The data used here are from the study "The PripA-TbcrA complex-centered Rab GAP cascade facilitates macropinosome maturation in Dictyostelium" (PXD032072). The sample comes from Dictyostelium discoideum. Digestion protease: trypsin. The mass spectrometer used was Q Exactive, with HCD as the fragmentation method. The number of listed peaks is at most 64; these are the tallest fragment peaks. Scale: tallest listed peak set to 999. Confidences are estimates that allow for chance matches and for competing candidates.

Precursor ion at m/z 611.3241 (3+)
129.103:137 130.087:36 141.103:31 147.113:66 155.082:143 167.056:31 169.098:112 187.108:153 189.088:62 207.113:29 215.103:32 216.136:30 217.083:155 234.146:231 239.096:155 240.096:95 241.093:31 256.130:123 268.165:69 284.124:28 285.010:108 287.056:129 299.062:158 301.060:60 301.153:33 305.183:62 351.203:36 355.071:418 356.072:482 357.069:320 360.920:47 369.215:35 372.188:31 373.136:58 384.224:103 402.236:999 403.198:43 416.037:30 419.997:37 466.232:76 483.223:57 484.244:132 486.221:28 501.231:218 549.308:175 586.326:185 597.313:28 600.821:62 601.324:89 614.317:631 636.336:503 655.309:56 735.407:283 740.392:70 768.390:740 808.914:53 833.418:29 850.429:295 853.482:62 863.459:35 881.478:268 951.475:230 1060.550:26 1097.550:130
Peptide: KGDAEIPGLTDVSFPASK [0.99]
Elemental formula: C81H130N20O28
Theoretical neutral mass: 1830.9363 Da
Error: +7.7 ppm
Matched intensity: 73%
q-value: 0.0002
Protein: Small ribosomal subunit protein eS6 (rps6, Q54UU3)
Residues: 116-133
Species: Dictyostelium discoideum
Order not fixed by the main ion series: K1-D3, P7-G8
What each peak is: 147.113 (y1 +K); 234.146 (y2 +S); 305.183 (y3 +A); 402.236 (y4 +P); 549.308 (y5 +F); 636.336 (y6 +S); 735.407 (y7 +V); 850.429 (y8 +D); 951.475 (y9 +T); 301.153 (b3 +KGD); 372.188 (b4 +A); 501.231 (b5 +E); 614.317 (b6 +I); 768.390 (b8 +PG); 881.478 (b9 +L); 1097.550 (b11 +TD); 129.103 (y1-H2O); 130.087 (y1-NH3); 216.136 (y2-H2O); 384.224 (y4-H2O); 600.821 (y12-H2O^2); 169.098 (b2-NH3); 284.124 (b3-NH3); 483.223 (b5-H2O); 863.459 (b9-H2O); 586.326 (a6); 740.392 (a8); 853.482 (a9); 155.082 (internal-PG); 187.108 (internal-VS); 189.088 (internal-TD-CO); 215.103 (internal-DV); 217.083 (internal-TD); 256.130 (internal-PAS); 268.165 (internal-IPG); 369.215 (internal-PGLT); 373.136 (internal-GDAE); 403.198 (internal-SFPA); 484.244 (internal-PGLTD); 601.324 (y12-H2O^2 isotope)